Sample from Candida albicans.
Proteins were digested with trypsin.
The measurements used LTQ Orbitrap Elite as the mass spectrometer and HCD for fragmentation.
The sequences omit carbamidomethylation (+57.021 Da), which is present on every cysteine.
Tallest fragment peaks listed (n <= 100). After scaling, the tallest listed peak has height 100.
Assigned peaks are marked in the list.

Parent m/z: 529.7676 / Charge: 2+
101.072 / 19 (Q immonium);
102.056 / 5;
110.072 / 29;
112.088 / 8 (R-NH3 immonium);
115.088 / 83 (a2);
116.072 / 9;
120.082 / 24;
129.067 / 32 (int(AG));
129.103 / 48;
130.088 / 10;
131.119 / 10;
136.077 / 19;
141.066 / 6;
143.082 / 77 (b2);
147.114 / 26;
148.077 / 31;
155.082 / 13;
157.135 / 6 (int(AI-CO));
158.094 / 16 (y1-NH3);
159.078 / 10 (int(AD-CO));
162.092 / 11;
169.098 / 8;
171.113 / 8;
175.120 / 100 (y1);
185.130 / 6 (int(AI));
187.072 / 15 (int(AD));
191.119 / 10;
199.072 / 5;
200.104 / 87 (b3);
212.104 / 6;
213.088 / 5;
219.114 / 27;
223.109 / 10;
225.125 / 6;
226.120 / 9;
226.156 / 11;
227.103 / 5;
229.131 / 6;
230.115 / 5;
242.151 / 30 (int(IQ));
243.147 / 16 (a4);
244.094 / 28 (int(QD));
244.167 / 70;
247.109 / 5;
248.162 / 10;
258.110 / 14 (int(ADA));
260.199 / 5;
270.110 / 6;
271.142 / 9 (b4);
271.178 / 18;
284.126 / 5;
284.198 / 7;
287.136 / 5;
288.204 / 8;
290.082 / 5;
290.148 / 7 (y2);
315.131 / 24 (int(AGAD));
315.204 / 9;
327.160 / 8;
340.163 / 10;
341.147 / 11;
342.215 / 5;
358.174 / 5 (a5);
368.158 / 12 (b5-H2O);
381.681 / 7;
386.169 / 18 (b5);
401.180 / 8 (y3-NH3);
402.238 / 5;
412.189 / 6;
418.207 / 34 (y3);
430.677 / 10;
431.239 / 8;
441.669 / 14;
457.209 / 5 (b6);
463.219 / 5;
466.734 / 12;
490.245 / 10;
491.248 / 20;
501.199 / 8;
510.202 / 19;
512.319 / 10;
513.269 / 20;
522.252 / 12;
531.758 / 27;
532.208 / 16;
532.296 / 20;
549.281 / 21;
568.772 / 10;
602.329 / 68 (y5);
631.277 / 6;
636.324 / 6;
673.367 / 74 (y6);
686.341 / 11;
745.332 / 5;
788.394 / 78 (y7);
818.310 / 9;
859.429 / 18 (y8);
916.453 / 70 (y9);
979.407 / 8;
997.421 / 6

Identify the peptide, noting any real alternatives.
#1 AAGADAAIQDR 99%